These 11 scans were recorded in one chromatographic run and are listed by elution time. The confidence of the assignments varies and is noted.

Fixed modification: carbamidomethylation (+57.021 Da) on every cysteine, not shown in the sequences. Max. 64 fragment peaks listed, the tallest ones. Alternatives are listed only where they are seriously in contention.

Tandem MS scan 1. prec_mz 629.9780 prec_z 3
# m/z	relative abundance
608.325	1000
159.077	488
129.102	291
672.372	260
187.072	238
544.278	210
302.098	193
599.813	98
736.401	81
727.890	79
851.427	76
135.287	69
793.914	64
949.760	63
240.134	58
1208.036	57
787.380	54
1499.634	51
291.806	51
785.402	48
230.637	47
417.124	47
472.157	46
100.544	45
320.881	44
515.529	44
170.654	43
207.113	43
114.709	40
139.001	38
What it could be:
- DADDQKPGPSERSRTTK, 0.90
Explained intensity: 75%; Bonds covered: 5 of 16
Marked peaks: y11++ 608.325, y12++ 672.372, y13++ 736.401, y14++ 793.914, y15++ 851.427, b2+ 187.072, b3+ 302.098, b4+ 417.124, y1-H2O+ 129.102, y11-NH3++ 599.813, y13-NH3++ 727.890, y14-NH3++ 785.402, a2+ 159.077

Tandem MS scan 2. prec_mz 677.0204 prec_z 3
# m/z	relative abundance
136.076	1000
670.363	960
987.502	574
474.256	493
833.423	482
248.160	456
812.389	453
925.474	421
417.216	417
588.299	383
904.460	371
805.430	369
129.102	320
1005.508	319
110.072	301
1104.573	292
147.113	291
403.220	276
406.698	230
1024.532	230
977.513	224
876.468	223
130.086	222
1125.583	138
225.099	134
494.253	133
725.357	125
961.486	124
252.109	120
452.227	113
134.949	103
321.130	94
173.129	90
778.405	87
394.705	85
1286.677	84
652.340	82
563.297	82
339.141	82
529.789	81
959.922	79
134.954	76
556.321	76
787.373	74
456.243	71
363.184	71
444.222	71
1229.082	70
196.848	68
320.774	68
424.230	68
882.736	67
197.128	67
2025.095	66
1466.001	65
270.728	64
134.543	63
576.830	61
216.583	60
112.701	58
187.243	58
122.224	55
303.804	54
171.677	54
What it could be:
- LARASGNYATVISHNPETK, 0.99
Explained intensity: 83%; Bonds covered: 12 of 18
Marked peaks: y1+ 147.113, y2+ 248.160, y4+ 474.256, y5+ 588.299, y6+ 725.357, y6++ 363.184, y7+ 812.389, y7++ 406.698, y8+ 925.474, y9+ 1024.532, y10+ 1125.583, y10++ 563.297, b6+ 556.321, b7+ 670.363, b8+ 833.423, b8++ 417.216, b9+ 904.460, b10+ 1005.508, b11+ 1104.573, b15++ 778.405, y1-H2O+ 129.102, y1-NH3+ 130.086, y4-H2O+ 456.243, b9-NH3++ 444.222, b10-H2O+ 987.502, b10-H2O++ 494.253, b13-H2O+ 1286.677, a8+ 805.430, a9+ 876.468, a10+ 977.513, int SH 225.099, int HN 252.109, int SHN-H2O 321.130, int SHN 339.141, int ISHN 452.227, imm H 110.072, imm Y 136.076

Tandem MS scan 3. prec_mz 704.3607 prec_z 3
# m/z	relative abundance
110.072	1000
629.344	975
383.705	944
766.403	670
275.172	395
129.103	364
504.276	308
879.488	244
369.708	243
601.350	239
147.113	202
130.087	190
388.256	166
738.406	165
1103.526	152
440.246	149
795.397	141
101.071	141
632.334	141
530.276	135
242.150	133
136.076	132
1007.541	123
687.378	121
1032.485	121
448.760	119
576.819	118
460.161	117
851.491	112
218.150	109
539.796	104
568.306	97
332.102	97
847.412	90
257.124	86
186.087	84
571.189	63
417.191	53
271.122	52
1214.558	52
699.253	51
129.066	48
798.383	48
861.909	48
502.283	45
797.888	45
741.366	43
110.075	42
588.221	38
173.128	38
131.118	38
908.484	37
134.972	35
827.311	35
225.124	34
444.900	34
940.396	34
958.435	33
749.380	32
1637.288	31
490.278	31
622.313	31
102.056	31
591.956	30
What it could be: not identified

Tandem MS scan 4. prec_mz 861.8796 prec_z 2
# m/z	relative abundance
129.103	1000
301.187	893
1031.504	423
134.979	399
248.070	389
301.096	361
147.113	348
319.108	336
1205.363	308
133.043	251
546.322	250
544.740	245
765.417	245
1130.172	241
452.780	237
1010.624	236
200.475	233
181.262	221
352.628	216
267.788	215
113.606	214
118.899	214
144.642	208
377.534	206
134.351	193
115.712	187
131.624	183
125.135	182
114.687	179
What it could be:
- CSACNVWRVCEGPK, 0.90
Explained intensity: 45%; Bonds covered: 5 of 13
Marked peaks: y1+ 147.113, y3+ 301.187, y8+ 1031.504, b2+ 248.070, b3+ 319.108, y1-H2O+ 129.103, b3-H2O+ 301.096, a1+ 133.043

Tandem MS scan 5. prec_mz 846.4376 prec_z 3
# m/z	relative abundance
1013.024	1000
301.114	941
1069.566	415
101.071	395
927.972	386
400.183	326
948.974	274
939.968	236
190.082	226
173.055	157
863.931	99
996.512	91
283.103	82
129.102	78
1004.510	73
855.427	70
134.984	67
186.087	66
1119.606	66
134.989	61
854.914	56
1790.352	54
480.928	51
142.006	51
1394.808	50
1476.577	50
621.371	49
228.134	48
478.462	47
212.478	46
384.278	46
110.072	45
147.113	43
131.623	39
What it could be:
- DGQVIGIGAGQQSRIHCTRLAGDK, 0.90
Explained intensity: 77%; Bonds covered: 8 of 23
Marked peaks: y1+ 147.113, y17++ 927.972, y19++ 1013.024, y20++ 1069.566, b2+ 173.055, b3+ 301.114, b4+ 400.183, b11+ 996.512, b18++ 939.968, y1-H2O+ 129.102, y15-NH3++ 855.427, y19-NH3++ 1004.510, b3-H2O+ 283.103, int GQ 186.087, int QV 228.134, imm Q 101.071, imm H 110.072

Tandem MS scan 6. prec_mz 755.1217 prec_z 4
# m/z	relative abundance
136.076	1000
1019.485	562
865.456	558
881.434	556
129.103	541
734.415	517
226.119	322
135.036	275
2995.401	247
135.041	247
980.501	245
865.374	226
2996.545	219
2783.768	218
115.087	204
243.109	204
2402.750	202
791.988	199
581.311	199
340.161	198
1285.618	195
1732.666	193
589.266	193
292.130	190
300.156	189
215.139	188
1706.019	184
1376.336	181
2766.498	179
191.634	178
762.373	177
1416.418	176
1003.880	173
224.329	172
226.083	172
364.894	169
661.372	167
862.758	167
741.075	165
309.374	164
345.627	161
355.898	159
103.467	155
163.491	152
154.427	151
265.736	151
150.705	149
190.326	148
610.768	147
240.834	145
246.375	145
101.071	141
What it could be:
- KTTTYTQGVPQNQGDLEYQMSTTARAK, 0.60
- anything else, 0.40
Marked peaks: y7+ 734.415, y8+ 865.456, y11+ 1285.618, y18++ 1019.485, b8+ 881.434, b9+ 980.501, y1-H2O+ 129.103, int PQN 340.161, imm Q 101.071, imm Y 136.076

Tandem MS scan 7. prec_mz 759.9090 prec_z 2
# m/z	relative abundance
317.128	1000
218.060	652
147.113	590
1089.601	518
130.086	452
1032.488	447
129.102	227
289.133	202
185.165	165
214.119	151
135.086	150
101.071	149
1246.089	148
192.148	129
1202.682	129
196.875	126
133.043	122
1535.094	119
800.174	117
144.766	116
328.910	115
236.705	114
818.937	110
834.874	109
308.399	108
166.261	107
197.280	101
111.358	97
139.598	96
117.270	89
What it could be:
- CGVISPRFDVQLK, 0.90
Explained intensity: 66%; Bonds covered: 5 of 12
Marked peaks: y1+ 147.113, y9+ 1089.601, y10+ 1202.682, b2+ 218.060, b3+ 317.128, b9+ 1032.488, y1-H2O+ 129.102, y1-NH3+ 130.086, a1+ 133.043, a3+ 289.133, imm Q 101.071

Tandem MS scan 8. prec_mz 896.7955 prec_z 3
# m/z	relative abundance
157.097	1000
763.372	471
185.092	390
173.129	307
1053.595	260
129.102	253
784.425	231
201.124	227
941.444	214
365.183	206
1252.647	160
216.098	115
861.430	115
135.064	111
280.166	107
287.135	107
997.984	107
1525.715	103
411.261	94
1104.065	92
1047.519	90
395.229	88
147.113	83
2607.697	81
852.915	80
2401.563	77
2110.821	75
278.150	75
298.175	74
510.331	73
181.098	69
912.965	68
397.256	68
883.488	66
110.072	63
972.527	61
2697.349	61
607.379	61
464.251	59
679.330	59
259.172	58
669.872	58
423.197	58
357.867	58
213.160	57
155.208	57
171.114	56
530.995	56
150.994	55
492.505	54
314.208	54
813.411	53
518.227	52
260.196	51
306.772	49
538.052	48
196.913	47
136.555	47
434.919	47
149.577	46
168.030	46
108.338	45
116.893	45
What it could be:
- SPPTVLVICGPGNNGGDGLVCARHLK, 0.90
Explained intensity: 66%; Bonds covered: 12 of 25
Marked peaks: y1+ 147.113, y2+ 260.196, y3+ 397.256, y6+ 784.425, y7+ 883.488, y9+ 1053.595, y17++ 861.430, y18++ 941.444, y19++ 997.984, y20++ 1047.519, y21++ 1104.065, y24++ 1252.647, b2+ 185.092, y1-H2O+ 129.102, y17-NH3++ 852.915, b4-H2O+ 365.183, b5-H2O+ 464.251, a2+ 157.097, int GL 171.114, int TV-CO 173.129, int TV 201.124, int VL 213.160, int PTV-H2O 280.166, int PTV 298.175, int TVL 314.208, int PPTV 395.229, int PTVL 411.261, int PTVLV 510.331, int PPTVLV 607.379, imm H 110.072

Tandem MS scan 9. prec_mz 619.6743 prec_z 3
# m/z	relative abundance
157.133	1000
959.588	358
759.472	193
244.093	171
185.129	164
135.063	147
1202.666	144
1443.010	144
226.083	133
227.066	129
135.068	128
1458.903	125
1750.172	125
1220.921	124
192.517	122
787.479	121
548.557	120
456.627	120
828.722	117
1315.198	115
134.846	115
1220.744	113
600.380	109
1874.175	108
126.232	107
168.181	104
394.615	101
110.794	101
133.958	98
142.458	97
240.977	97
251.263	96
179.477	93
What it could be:
- ALNENLQDTVETIRIK, 0.90
Explained intensity: 36%; Bonds covered: 4 of 15
Marked peaks: y6+ 759.472, y8+ 959.588, y10+ 1202.666, b2+ 185.129, a2+ 157.133

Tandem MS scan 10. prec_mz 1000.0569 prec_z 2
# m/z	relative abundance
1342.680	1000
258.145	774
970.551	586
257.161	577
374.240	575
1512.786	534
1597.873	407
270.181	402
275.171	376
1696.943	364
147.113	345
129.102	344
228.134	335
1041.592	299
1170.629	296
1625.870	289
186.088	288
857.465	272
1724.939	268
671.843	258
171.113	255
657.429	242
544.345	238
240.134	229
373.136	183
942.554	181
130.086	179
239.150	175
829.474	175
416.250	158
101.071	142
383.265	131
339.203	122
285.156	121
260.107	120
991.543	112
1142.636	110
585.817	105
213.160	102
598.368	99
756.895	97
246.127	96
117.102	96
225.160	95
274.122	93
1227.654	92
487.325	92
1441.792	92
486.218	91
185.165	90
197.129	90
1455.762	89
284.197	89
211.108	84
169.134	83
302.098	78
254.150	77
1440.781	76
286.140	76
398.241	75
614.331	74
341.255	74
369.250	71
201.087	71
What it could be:
- AGTIVRCVIAEGDLGIVQK, 0.99
Explained intensity: 84%; Bonds covered: 12 of 18
Marked peaks: y1+ 147.113, y2+ 275.171, y3+ 374.240, y4+ 487.325, y5+ 544.345, y6+ 657.429, y8+ 829.474, y11+ 1142.636, b6+ 598.368, b8+ 857.465, b9+ 970.551, b10+ 1041.592, b11+ 1170.629, b11++ 585.817, b12+ 1227.654, b12++ 614.331, b13+ 1342.680, b13++ 671.843, b14+ 1455.762, b15+ 1512.786, b15++ 756.895, b16+ 1625.870, b17+ 1724.939, y1-H2O+ 129.102, y1-NH3+ 130.086, y2-H2O+ 257.161, y2-NH3+ 258.145, a2+ 101.071, a9+ 942.554, a16+ 1597.873, a17+ 1696.943, precursor-NH3++ 991.543, int LG 171.113, int IV-CO 185.165, int AE 201.087, int IV 213.160, int VQ 228.134, int CV 260.107, int GIV 270.181, int VIA 284.197, int GDL 286.140, int EGD 302.098, int AEGD 373.136, int LGIV 383.265, int GIVQ 398.241

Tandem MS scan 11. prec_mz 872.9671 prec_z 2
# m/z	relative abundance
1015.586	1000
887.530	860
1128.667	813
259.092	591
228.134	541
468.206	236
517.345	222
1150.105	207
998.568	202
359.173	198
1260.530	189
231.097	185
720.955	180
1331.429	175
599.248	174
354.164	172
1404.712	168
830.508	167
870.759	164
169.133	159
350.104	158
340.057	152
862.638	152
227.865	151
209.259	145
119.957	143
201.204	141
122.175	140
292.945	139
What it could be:
- EELNMIQGALELRTK, 0.90
Explained intensity: 68%; Bonds covered: 6 of 14
Marked peaks: y4+ 517.345, y7+ 830.508, y8+ 887.530, y9+ 1015.586, y10+ 1128.667, b2+ 259.092, y9-NH3+ 998.568, b3-H2O+ 354.164, b4-H2O+ 468.206, b5-H2O+ 599.248, a2+ 231.097, int LN 228.134, int LNM 359.173

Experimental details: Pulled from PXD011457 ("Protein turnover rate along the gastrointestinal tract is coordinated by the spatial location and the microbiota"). Species of origin: Mus musculus. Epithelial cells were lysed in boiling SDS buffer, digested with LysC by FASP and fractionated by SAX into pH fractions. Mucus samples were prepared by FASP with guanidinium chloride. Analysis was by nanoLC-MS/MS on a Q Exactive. Sample conditions: fraction: SAX fraction pH 11. The fragments were produced by HCD.